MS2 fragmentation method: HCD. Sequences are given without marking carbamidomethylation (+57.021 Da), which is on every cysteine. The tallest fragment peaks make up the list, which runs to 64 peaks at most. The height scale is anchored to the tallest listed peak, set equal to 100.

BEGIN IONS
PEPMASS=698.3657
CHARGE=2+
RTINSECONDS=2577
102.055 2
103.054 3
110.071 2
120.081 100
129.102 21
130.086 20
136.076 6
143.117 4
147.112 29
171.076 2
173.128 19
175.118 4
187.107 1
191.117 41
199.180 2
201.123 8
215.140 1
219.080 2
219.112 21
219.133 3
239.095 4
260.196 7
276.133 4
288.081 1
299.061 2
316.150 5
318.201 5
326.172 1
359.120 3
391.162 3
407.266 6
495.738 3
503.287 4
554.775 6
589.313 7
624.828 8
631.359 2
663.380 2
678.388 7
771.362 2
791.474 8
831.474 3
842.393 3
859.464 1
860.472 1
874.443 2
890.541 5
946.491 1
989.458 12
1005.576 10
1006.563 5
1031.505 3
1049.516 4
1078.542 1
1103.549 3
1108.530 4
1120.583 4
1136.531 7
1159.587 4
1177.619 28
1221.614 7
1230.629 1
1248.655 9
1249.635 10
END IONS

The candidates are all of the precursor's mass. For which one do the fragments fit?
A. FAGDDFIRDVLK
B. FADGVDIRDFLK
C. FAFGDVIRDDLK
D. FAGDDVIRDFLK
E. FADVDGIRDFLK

Answer: D (FAGDDVIRDFLK). Matched b and y ions stand at 15 for A, 17 for B, 9 for C, 20 for D and 14 for E.

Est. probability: 99%
Peak annotations: imm F = 120.08 | y1-H2O+ = 129.10 | y1-NH3+ = 130.09 | y1+ = 147.11 | a2+ = 191.12 | b2+ = 219.11 | y2+ = 260.20 | b3+ = 276.13 | GDD internal = 288.08 | AGDD internal = 359.12 | b4+ = 391.16 | y3+ = 407.27 | y8++ = 503.29 | y10++ = 589.31 | y11++ = 624.83 | y5+ = 678.39 | y6+ = 791.47 | b8+ = 874.44 | y7+ = 890.54 | b9+ = 989.46 | y8+ = 1005.58 | y9+ = 1120.58 | b10+ = 1136.53 | y10+ = 1177.62 | a11+ = 1221.61 | y11-H2O+ = 1230.63 | y11+ = 1248.66 | b11+ = 1249.64